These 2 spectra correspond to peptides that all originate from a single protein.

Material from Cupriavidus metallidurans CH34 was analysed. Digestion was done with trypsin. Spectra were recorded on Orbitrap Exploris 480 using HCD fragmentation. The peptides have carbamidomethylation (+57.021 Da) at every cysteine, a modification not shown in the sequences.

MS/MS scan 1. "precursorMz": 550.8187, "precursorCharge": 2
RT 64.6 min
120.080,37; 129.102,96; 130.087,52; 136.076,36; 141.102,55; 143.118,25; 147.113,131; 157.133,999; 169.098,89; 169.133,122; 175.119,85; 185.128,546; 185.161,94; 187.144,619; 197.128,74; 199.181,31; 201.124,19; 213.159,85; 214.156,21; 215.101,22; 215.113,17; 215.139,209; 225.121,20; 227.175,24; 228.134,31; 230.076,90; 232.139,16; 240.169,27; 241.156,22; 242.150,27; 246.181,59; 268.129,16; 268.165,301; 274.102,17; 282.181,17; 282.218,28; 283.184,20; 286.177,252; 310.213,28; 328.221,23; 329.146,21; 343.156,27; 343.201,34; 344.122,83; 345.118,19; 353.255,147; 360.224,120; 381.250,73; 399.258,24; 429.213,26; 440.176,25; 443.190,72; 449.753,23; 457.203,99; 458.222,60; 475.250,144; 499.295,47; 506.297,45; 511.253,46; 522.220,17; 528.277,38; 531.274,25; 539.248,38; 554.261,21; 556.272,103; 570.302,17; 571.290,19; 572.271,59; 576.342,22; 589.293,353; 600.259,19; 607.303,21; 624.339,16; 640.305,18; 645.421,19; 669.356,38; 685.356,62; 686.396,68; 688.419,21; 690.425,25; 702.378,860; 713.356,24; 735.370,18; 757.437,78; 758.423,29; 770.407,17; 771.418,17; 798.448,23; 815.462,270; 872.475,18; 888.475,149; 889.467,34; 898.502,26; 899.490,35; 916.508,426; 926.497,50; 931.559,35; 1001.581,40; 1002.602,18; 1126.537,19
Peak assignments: 147.113 y1 | 246.181 y2 | 360.224 y3 | 475.250 y4 | 589.293 y5 | 702.378 y6 | 815.462 y7 | 916.508 y8 | 185.128 b2 | 286.177 b3 | 399.258 b4 | 129.102 y1-H2O | 130.087 y1-NH3 | 343.201 y3-NH3 | 458.222 y4-NH3 | 572.271 y5-NH3 | 685.356 y6-NH3 | 898.502 y8-H2O | 899.490 y8-NH3 | 449.753 y8-H2O²⁺ | 506.297 y9-H2O²⁺ | 268.165 b3-H2O | 381.250 b4-H2O | 157.133 a2 | 187.144 int LT-CO | 197.128 int LT-H2O | 199.181 int IL-CO | 215.139 int LT | 227.175 int IL | 228.134 int LN | 230.076 int ND | 310.213 int LTI-H2O | 328.221 int LTI | 329.146 int DNV | 344.122 int NDN | 443.190 int NDNV | 457.203 int LNDN
First choice: ALTILNDNVK (very high)

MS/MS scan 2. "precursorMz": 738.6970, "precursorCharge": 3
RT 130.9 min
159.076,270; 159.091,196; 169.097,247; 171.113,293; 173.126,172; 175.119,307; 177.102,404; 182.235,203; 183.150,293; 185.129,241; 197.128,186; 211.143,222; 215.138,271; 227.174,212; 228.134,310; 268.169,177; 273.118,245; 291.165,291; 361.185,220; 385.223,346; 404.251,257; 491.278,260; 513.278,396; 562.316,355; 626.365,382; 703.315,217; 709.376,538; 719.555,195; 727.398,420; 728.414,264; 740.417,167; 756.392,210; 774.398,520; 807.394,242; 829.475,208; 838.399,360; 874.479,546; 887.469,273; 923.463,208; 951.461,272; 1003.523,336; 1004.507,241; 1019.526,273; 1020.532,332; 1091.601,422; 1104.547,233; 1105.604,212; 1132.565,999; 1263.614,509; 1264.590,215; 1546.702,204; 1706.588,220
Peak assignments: 291.165 y3 | 404.251 y4 | 491.278 y5 | 562.316 y6 | 838.399 y8 | 385.223 b3 | 513.278 b4 | 626.365 b5 | 727.398 b6 | 874.479 b7 | 1003.523 b8 | 1132.565 b9 | 1263.614 b10 | 774.398 y8-CH4SO
First choice: RLDQITFEEMLEM[Oxidation]ASLGSK (very high)

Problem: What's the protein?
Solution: Aspartokinase (lysC, Q1LPF1).

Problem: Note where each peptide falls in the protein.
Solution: RLDQITFEEMLEMASLGSK (191-209), ALTILNDNVK (327-336).

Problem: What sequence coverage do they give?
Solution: 7% coverage, from 29 of 416 residues.